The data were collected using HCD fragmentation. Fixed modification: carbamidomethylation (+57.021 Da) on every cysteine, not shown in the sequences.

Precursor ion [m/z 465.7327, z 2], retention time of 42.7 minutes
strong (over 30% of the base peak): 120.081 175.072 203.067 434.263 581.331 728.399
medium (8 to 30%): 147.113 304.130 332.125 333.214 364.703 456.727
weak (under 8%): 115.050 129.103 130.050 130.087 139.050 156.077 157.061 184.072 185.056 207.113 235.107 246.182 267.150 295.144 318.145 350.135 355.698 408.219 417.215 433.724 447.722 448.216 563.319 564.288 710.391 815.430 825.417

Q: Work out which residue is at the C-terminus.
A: Lysine, written K.

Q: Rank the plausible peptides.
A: DSFFTSVK
Est. probability: 0.99
Other possibilities: none found

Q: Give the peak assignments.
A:
| m/z | ion |
|---|---|
| 120.08 | Imm-F |
| 129.10 | y1-H2O |
| 130.09 | y1-NH3 |
| 147.11 | y1 |
| 175.07 | a2 |
| 185.06 | b2-H2O |
| 203.07 | b2 |
| 207.11 | internal SF-CO |
| 235.11 | internal SF |
| 246.18 | y2 |
| 267.15 | internal FF-CO |
| 295.14 | internal FF |
| 332.13 | b3-H2O |
| 333.21 | y3 |
| 350.14 | b3 |
| 355.70 | y6-H2O(2+) |
| 364.70 | y6(2+) |
| 408.22 | y7(2+) |
| 434.26 | y4 |
| 456.73 | precursor-H2O(2+) |
| 563.32 | y5-H2O |
| 581.33 | y5 |
| 710.39 | y6-H2O |
| 728.40 | y6 |
| 815.43 | y7 |

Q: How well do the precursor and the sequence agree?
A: The calculated value is m/z 465.7320, and the resulting error is +1.5 ppm.

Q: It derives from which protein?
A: PiggyBac transposable element-derived protein 1 (PGBD1, Q96JS3), residues 627 to 634.

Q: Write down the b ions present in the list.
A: b2 and b3.